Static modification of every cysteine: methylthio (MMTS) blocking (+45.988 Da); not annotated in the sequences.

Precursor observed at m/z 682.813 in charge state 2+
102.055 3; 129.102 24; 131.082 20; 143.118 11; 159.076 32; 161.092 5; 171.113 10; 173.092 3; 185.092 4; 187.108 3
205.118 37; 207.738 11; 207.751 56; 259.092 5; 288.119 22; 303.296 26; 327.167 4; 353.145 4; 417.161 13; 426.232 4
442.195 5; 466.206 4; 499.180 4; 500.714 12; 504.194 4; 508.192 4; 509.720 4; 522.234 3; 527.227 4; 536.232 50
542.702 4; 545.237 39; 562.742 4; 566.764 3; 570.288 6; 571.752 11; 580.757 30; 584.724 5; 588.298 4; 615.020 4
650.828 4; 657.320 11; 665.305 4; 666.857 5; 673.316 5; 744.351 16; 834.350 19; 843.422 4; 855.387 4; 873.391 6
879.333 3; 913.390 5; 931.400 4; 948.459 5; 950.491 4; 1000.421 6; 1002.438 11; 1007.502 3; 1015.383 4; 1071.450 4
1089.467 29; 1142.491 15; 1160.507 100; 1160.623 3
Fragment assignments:
205.118  y2+ +VS
948.459  y10+
159.076  b2+ +SA
288.119  b3+ +E
417.161  b4+ +E
504.194  b5+ +S
834.350  b8+ +SKD
931.400  b9+ +P
466.206  b9++
509.720  b10++ +S
1089.467  b11+ +A
545.237  b11++
1160.507  b12+ +A
580.757  b12++
187.108  y2-H2O+
843.422  y9-H2O+
913.390  b9-H2O+
1000.421  b10-H2O+
500.714  b10-H2O++
1071.450  b11-H2O+
536.232  b11-H2O++
1142.491  b12-H2O+
571.752  b12-H2O++
131.082  a2+
143.118  int(AV-CO)
171.113  int(AV)
185.092  int(PS)
259.092  int(EE)
327.167  int(PSAA)
426.232  int(PSAAV)
102.055  imm(E)
Best candidate: SAEESSKDPSAAVS
Assignment confidence: 99%
Share of listed intensity explained: 66%; Bonds covered: 9 of 13; Peptide ends: one end was not made by the enzyme

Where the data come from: Biological source: Mus musculus. Sample details: strain: TSGFP trophoblast stem cell line; material: trophoblast stem cells; genotype: Tbl1x-3xFlag overexpression; treatment: PD0325901; dose: 3 µM; extract: anti-FLAG co-immunoprecipitation of nuclear extract, on-bead digest; method: Q Exactive HF. Digestion enzyme: trypsin. How were the ions fragmented? By HCD.